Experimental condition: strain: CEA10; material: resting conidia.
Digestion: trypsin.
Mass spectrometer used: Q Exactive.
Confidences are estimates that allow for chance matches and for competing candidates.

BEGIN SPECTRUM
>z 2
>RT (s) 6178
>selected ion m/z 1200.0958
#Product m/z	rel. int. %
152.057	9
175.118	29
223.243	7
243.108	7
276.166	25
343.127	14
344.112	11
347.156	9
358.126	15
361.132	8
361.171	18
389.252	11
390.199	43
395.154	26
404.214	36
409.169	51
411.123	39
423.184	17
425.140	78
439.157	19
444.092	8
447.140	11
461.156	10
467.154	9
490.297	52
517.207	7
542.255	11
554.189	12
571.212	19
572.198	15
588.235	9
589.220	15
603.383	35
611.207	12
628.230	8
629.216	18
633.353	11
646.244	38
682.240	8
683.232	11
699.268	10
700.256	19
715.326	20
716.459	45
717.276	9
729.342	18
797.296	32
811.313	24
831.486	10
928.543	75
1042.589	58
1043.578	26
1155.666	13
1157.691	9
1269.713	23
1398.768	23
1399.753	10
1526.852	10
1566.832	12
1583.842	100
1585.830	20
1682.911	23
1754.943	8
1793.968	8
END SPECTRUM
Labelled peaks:
mz,ion
175.118,y1 +R
276.166,y2 +T
389.252,y3 +L
490.297,y4 +T
603.383,y5 +I
716.459,y6 +I
831.486,y7 +D
928.543,y8 +P
1042.589,y9 +N
1155.666,y10 +I
1269.713,y11 +N
1398.768,y12 +E
1583.842,y14 +GQ
1682.911,y15 +V
361.132,b4
589.220,b6 +NN
646.244,b7 +G
717.276,b8 +A
1566.832,y14-NH3
1793.968,y17-NH3
343.127,b4-H2O
571.212,b6-H2O
572.198,b6-NH3
628.230,b7-H2O
629.216,b7-NH3
699.268,b8-H2O
700.256,b8-NH3
243.108,int. NGA
Call: (ac)-SSSGNNGAVGQENINPDIITLTR (0.99)
PTMs: acetylation on the N-terminus; Molecular formula: C98H163N31O39; Calculated mass: 2398.1724 Da; Precursor mass error: +1.9 ppm; Intensity explained: 52%; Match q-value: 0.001; Precursor neutral mass: 2398.177 Da; Order not shown by the fragments: S1-G4, G10-Q11